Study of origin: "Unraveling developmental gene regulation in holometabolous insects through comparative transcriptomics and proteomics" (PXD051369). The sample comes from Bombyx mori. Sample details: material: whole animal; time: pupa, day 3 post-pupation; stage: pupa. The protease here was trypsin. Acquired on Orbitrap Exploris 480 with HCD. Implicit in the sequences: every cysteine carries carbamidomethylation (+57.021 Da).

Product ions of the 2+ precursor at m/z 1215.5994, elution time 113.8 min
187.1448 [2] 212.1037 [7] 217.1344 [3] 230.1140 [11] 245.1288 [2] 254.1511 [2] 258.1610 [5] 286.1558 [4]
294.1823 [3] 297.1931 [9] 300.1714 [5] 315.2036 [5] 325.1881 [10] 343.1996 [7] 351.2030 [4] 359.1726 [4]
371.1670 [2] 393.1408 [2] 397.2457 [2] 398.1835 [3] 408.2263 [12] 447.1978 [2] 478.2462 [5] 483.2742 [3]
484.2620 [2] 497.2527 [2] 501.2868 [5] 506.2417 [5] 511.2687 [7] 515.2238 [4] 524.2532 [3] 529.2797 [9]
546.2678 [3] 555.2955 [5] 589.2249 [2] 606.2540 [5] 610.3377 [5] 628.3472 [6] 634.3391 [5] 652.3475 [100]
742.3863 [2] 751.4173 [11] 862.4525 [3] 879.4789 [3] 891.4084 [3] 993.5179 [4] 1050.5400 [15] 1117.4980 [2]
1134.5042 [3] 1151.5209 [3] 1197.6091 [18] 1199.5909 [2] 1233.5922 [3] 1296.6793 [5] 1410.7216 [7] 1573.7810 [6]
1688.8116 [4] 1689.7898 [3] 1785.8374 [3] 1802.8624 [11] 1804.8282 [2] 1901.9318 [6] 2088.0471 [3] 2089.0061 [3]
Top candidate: AGTIWVNDYNVFGNQVPFGGFK
Assignment confidence: 0.99
Modified residues: none
Chemical formula: C115H160N28O31
Calculated monoisotopic mass: 2429.1804 Da
Precursor error: +1.6 ppm
Explained intensity: 83%
Bonds covered: 18 of 21
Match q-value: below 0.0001
Measured neutral mass: 2429.184 Da
Peak annotations: 652.3475 = y6, 1197.6091 = y11, 1050.5400 = y10, 408.2263 = y4, 230.1140 = b3, 1802.8624 = y16, 751.4173 = y7, 325.1881 = b4-18, 529.2797 = b5, 212.1037 = b3-18, 1410.7216 = y13, 511.2687 = b5-18, 343.1996 = b4, 1573.7810 = y14, 628.3472 = b6, 1901.9318 = y17, 610.3377 = b6-18, 1296.6793 = y12, 300.1714 = int(IW), 501.2868 = a5, 506.2417 = int(PFGGF), 258.1610 = int(WV-28), 315.2036 = a4, 555.2955 = y5, 286.1558 = int(WV), 1688.8116 = y15, 359.1726 = int(PFGG), 993.5179 = y9, 515.2238 = int(WVND), 351.2030 = y3, 879.4789 = y8, 1233.5922 = b11, 294.1823 = y2, 862.4525 = y8-17, 217.1344 = int(PF-28), 524.2532 = int(YNVF), 1785.8374 = y16-17, 393.1408 = int(NDY), 447.1978 = int(FGNQ), 1117.4980 = b10-17, 742.3863 = b7, 245.1288 = int(PF)